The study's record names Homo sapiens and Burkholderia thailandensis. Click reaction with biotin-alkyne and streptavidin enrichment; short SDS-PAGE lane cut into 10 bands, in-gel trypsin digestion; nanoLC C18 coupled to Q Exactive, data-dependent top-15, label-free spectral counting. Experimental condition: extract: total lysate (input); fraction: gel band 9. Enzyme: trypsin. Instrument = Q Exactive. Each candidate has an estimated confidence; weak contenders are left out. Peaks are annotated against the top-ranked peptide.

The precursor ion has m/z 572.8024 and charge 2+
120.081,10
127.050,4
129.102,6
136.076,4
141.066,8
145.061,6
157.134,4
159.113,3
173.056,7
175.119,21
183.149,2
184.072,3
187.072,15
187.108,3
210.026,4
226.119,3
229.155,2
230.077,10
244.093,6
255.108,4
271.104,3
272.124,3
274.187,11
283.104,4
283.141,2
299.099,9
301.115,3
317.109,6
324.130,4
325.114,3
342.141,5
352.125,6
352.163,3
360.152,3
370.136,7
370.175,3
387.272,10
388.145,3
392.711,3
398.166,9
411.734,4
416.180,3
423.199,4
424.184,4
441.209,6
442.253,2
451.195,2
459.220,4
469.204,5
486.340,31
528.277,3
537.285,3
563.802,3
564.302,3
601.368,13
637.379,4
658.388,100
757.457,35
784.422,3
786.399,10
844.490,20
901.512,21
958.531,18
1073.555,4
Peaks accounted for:
y(1) 175.119
y(2) 274.187
y(3) 387.272
y(4) 486.340
y(5) 601.368
y(6) 658.388
y(7) 757.457
y(8) 844.490
y(9) 901.512
y(10) 958.531
y(11) 1073.555
y(11)²⁺ 537.285
b(2) 187.072
b(3) 244.093
b(4) 301.115
b(5) 388.145
y(9)-H2O²⁺ 442.253
y(11)-H2O²⁺ 528.277
b(4)-H2O 283.104
b(5)-H2O 370.136
b(6)-H2O 469.204
a(5) 360.152
precursor-H2O²⁺ 563.802
int(GS-H2O) 127.050
int(GS) 145.061
int(SV-CO) 159.113
int(N[Deamidated]G) 173.056
int(SV) 187.108
int(N[Deamidated]GG) 230.077
int(VGD) 272.124
int(N[Deamidated]GGS) 317.109
precursor-H2O²⁺ iso1 564.302
Candidates, best first: {"AN[Deamidated]GGSVGDVLVR": "99%"}
Modified residues: deamidation on N2
Molecular formula: C47H81N15O18
Matched intensity: 73%
Cleavages seen: 11 of 11
Protein's organism: Burkholderia thailandensis